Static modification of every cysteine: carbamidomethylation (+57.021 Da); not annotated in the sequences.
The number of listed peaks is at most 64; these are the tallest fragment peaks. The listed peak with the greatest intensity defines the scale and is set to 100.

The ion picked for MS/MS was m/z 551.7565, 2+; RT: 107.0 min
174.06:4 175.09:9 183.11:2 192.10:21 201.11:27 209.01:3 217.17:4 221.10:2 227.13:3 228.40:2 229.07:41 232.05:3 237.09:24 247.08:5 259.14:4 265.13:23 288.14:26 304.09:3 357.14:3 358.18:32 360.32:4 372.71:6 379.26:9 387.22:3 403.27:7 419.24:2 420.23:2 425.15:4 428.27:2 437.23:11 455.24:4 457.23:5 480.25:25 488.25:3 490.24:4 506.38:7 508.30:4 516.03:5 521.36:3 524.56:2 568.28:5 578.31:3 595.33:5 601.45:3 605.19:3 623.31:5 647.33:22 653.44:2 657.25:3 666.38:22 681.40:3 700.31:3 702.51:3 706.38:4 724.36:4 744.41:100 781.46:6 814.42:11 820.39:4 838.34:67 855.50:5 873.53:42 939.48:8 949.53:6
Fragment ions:
ion	m/z
y1	175.09
y3	379.26
y4	480.25
y5	666.38
y6	781.46
y7	838.34
y8	939.48
b2	265.13
b4	437.23
b5	623.31
b6	724.36
y7-H2O	820.39
b2-H2O	247.08
b3-H2O	304.09
b4-H2O	419.24
b5-H2O	605.19
b6-H2O	706.38
a2	237.09
a5	595.33
Suggested sequence: YTGDWTFGR
Confidence: secure, 99%
Other possibilities: -
Elemental formula: C51H67N13O15 | Matched intensity: 35% | Bonds covered: 7 of 8

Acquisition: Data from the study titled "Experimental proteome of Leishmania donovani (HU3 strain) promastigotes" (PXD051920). Taxon: Leishmania donovani. Deep proteome profiling of Leishmania donovani HU3 promastigotes used for proteogenomic re-annotation of the genome, including new protein-coding genes, N-terminal extensions and post-translational modifications. A single cultured sample was digested by different procedures (S-Trap or in-gel, trypsin or chymotrypsin) and analysed by LC-MS/MS; there are no experimental groups. Conditions of this sample: strain: HU3; material: promastigote cells; time: mid-logarithmic growth phase; medium: RPMI with 10% fetal bovine serum and hemin. Protease used: trypsin. The measurements were made on LTQ Orbitrap Velos. MS2 resolution: low (0.5 m/z tolerance).